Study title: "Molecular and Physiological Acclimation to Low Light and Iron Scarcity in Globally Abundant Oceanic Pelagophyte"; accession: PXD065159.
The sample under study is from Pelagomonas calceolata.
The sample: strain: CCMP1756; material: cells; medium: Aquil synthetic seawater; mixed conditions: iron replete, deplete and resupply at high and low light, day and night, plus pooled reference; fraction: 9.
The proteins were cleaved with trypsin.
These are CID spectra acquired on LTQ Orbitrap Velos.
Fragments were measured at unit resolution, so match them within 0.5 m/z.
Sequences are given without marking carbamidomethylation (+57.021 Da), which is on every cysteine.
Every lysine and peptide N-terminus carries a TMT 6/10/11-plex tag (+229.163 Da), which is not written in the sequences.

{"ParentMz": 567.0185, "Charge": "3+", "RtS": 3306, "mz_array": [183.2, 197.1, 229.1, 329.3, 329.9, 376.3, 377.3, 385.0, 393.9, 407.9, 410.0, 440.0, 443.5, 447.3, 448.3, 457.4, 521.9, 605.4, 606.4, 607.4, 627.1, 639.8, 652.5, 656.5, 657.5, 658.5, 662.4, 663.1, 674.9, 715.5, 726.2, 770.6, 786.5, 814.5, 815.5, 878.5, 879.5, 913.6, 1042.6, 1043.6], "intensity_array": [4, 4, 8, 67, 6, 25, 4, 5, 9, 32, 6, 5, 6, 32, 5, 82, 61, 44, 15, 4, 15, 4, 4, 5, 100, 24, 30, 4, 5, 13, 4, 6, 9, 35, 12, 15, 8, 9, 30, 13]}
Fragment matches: y1 +K (376.3); y2 +A (447.3); y4 +PI (657.5); y4²⁺ (329.3); y5 +E (786.5); y5²⁺ (393.9); y6²⁺ +V (443.5); b5 (715.5); b6 +V (814.5); b6²⁺ (407.9); b7 +V (913.6); b7²⁺ (457.4); b8 +E (1042.6); b8²⁺ (521.9); b10²⁺ +PI (627.1); b11²⁺ +A (662.4); y1+i (377.3); y4+i (658.5); b6+i (815.5); b8+i (1043.6)
Proposed peptide: AVDSLVVEPIAK, firm
Modifications: only the fixed ones; Monoisotopic mass: 1698.0333 Da; Precursor mass error: +0.2 ppm; Share of listed intensity explained: 79%; Bond coverage: 6 of 11; Peptide ends: one end was not made by the enzyme